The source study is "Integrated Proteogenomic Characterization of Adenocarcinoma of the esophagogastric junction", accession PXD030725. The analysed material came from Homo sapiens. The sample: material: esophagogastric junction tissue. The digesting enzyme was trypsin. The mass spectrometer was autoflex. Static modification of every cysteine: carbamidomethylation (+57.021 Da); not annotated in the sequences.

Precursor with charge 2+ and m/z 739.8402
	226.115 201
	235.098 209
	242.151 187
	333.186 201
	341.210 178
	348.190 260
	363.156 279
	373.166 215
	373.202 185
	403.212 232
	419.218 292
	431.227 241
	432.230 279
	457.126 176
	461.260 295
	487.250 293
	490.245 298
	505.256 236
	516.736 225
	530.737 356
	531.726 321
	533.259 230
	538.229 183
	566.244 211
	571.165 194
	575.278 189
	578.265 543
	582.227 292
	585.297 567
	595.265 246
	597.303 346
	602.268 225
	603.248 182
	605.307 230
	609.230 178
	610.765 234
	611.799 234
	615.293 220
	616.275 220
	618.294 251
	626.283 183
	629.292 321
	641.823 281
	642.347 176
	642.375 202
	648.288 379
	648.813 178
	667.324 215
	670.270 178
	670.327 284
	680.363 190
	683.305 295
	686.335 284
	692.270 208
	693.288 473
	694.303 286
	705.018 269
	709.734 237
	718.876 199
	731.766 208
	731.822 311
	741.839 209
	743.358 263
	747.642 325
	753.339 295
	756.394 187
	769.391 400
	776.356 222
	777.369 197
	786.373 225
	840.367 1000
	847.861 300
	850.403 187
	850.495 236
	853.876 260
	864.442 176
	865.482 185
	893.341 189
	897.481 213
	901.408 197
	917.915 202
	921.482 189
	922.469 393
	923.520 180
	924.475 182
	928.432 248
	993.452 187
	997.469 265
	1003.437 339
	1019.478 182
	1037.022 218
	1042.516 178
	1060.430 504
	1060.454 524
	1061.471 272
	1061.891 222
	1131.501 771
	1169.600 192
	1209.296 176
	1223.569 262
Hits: {"IAYAGYFDQQM(ox)R": 0.99}
Modified residues: oxidation on M11
Calculated mass: 1477.6660 Da
Bonds covered: 7 of 11
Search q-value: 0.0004
Source protein: Cytoplasmic dynein 1 heavy chain 1 (DYNC1H1, Q14204)
Position in protein: 3514-3525
Taxon: Homo sapiens
Neutral mass: 1477.666 Da
Peptide ends: one end was not made by the enzyme
Stretches of unproven order: A2-Y3, Q9-R12
Fragment annotation:
578.265,y4
693.288,y5
840.367,y6
1003.437,y7
1060.454,y8
530.737,y8++
1131.501,y9
566.244,y9++
683.305,y11++
348.190,b3
786.373,b7
901.408,b8